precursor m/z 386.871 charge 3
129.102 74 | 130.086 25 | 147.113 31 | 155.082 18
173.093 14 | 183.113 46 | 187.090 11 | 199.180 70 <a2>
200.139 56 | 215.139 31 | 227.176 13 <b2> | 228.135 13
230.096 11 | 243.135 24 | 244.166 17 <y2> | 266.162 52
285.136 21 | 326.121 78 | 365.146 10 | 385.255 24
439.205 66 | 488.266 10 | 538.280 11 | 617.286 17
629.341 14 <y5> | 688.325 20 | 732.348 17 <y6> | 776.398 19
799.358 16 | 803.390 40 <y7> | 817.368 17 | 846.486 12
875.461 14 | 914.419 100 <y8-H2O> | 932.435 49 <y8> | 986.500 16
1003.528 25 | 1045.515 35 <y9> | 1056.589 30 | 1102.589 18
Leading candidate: LLEACTFHKP [99%]
Chemical formula: C53H83N13O14S; Matched intensity: 30%; Order not shown by the fragments: T6-H8, K9-P10

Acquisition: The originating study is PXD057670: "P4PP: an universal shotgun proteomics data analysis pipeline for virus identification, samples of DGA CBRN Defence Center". Sample conditions: strain: Vero; material: cell culture supernatant; extract: SP3 bead-based trypsin digest. Digestion: trypsin. Run on Q Exactive.